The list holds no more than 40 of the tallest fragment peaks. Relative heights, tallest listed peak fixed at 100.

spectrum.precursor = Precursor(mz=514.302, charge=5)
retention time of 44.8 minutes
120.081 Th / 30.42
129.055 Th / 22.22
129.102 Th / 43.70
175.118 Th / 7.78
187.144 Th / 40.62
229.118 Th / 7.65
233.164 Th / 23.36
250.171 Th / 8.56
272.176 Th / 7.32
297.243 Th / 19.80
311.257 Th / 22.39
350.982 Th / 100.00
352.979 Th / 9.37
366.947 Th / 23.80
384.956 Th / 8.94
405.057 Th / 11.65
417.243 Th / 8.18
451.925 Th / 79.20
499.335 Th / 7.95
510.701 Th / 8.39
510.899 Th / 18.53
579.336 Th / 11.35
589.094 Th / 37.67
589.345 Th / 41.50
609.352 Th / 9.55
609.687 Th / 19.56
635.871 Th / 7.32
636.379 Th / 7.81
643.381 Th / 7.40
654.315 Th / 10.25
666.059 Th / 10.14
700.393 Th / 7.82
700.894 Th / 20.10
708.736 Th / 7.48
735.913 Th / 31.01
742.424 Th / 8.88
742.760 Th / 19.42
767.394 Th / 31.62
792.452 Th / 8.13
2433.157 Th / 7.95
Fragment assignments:
- y1, 175.118
- a2, 187.144
- y4^2, 250.171
- y4, 499.335
- precursor-H2O^5, 510.701
- precursor-NH3^5, 510.899
- y9^2, 579.336
- y15^3, 609.352
- y15^3 13C, 609.687
- y10^2, 635.871
- b6, 643.381
- y17^3, 666.059
- y11^2, 700.393
- y18^3, 708.736
- y12^2, 735.913
- y19^3, 742.424
- y19^3 13C, 742.760
- y13^2, 792.452
Assignment: TLKTQAVNKLAEIMNRKEPVKR
Probability: 0.99
Modified residues: none; Molecular formula: C111H199N35O32S; Monoisotopic mass: 2566.4741 Da; Matched intensity: 29%; Cleavages seen: 12 of 21; Protein match: Rho-associated protein kinase 2 (ROCK2, O75116); Protein's organism: Homo sapiens

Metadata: Sample species: Homo sapiens. Protease: trypsin. The data were collected using HCD fragmentation.